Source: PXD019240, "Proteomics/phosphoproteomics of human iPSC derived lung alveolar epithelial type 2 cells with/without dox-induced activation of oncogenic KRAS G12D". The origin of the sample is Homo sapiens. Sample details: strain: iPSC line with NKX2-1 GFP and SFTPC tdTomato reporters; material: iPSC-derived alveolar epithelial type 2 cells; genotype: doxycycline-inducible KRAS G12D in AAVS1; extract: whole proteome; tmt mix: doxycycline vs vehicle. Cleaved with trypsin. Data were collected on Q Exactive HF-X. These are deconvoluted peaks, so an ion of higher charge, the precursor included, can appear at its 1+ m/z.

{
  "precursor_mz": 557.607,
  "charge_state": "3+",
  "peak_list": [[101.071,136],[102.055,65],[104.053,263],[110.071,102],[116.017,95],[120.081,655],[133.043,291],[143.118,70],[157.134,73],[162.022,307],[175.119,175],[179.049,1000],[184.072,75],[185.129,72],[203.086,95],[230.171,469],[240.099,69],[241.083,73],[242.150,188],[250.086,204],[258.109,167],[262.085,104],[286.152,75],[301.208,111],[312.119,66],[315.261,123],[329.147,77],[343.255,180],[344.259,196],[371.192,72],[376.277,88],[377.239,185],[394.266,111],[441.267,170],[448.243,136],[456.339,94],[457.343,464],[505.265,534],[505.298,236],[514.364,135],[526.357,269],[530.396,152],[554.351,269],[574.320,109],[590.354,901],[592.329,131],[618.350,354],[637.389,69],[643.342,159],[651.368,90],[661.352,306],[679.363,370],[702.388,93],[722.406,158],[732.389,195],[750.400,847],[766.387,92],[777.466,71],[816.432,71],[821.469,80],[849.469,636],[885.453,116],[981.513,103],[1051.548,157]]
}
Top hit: [+229.1629]-FQSSAVMALQEAC[+57.0215] (99%)
Elemental formula: C68[13C]4H116N17[15N]O23S2 | Theoretical neutral mass: 1669.8007 Da | Measured neutral mass: 1669.799 Da | Order not shown by the fragments: M7-A8, L9-E11
Matched peaks: 101.071 [imm Q], 102.055 [imm E], 104.053 [imm M], 120.081 [imm F], 133.043 [imm C(cam)], 179.049 [y1], 230.171 [tag ion], 250.086 [y2], 329.147 [internal-QEA], 371.192 [internal-LQE], 377.239 [b1], 505.298 [b2], 574.320 [b3-H2O], 592.329 [b3], 651.368 [a4], 661.352 [b4-H2O], 679.363 [b4], 722.406 [a5], 732.389 [b5-H2O], 750.400 [b5], 821.469 [a6], 849.469 [b6], 1051.548 [b8]